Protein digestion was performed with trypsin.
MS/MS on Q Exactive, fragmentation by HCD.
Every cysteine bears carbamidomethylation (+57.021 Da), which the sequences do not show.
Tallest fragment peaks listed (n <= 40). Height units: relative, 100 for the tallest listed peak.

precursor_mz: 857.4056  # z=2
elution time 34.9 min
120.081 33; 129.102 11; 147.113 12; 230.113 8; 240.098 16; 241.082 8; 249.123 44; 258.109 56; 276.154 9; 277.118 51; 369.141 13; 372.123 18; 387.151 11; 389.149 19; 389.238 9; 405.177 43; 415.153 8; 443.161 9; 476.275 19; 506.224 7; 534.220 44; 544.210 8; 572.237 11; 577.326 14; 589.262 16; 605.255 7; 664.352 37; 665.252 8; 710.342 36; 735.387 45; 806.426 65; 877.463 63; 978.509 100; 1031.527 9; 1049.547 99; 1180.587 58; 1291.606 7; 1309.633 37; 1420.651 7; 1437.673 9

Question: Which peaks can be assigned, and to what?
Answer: 978.509 y(10); 1049.547 y(11); 806.426 y(8); 877.463 y(9); 1180.587 y(12); 258.109 int(EQ); 277.118 b(2); 735.387 y(7); 534.220 b(4); 249.123 a(2); 405.177 b(3); 1309.633 y(13); 664.352 y(6); 710.342 y(14)-H2O^2+; 120.081 Imm-F; 476.275 y(4); 389.149 int(QEM); 240.098 int(EQ-H2O); 369.141 int(EQE-H2O); 147.113 y(1); 129.102 y(1)-H2O; 387.151 int(EQE); 1031.527 y(11)-H2O; 389.238 y(3); 276.154 y(2); 230.113 int(AAS); 506.224 a(4); 1420.651 b(14)-H2O

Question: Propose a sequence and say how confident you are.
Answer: FEQEMATAAASTSLEK
Conf.: 99%

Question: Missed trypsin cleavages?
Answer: It has none.

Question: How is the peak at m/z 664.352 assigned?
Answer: The m/z 664.352 peak is y(6), meaning the last 6 residues (STSLEK), charge 1+.